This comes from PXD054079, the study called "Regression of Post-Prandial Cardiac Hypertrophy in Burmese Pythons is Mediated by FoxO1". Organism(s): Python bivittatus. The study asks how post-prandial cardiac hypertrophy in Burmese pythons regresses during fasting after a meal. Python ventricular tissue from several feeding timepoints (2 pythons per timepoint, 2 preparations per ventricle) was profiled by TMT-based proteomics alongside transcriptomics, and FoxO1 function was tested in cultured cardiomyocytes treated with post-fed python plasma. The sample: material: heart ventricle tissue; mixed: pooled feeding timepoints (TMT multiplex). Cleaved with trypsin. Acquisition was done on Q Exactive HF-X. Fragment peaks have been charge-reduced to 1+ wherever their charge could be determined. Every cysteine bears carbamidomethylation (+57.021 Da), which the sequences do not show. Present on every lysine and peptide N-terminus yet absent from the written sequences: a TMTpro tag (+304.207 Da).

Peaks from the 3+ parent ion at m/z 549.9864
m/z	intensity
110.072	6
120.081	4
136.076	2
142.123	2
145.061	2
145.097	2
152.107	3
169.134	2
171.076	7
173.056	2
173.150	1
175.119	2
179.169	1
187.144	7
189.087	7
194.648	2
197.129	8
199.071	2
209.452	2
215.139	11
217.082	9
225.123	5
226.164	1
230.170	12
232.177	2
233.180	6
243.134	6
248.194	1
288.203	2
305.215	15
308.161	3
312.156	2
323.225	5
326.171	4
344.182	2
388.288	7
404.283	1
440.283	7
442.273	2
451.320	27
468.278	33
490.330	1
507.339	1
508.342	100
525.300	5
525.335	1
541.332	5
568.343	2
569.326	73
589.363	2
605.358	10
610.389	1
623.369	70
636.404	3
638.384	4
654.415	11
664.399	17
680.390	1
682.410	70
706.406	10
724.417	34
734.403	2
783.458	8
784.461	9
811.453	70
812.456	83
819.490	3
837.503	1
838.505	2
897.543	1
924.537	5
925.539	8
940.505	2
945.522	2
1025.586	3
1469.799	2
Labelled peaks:
| m/z | ion |
|---|---|
| 451.320 | y1 +K |
| 226.164 | y1^2 |
| 508.342 | y2 +G |
| 623.369 | y3 +D |
| 724.417 | y4 +T |
| 837.503 | y5 +L |
| 468.278 | b1 +Y |
| 569.326 | b2 +T |
| 682.410 | b3 +L |
| 811.453 | b4 +E |
| 924.537 | b5 +L |
| 1025.586 | b6 +T |
| 490.330 | y2-H2O |
| 605.358 | y3-H2O |
| 706.406 | y4-H2O |
| 819.490 | y5-H2O |
| 664.399 | b3-H2O |
| 440.283 | a1 |
| 541.332 | a2 |
| 654.415 | a3 |
| 783.458 | a4 |
| 145.061 | internal DG-CO |
| 173.056 | internal DG |
| 187.144 | internal TL-CO |
| 189.087 | internal TD-CO |
| 197.129 | internal TL-H2O |
| 199.071 | internal TD-H2O |
| 215.139 | internal TL |
| 217.082 | internal TD |
| 225.123 | internal LE-H2O |
| 243.134 | internal LE |
| 326.171 | internal TLE-H2O |
| 344.182 | internal TLE |
| 136.076 | imm Y |
| 305.215 | tag ion |
Peptide: YTLELTDGK, 0.99
Modified residues: only the fixed ones
Chemical formula: C62[13C]14H124N12[15N]4O23
Monoisotopic mass: 1646.9376 Da
Mass error: -0.2 ppm
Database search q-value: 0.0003
Protein match: Myomesin-3 (MYOM3, A0A9F2N3M7)
Residues: 1273-1281
Organism: Python bivittatus
Neutral mass: 1646.937 Da
Order taken from the database: none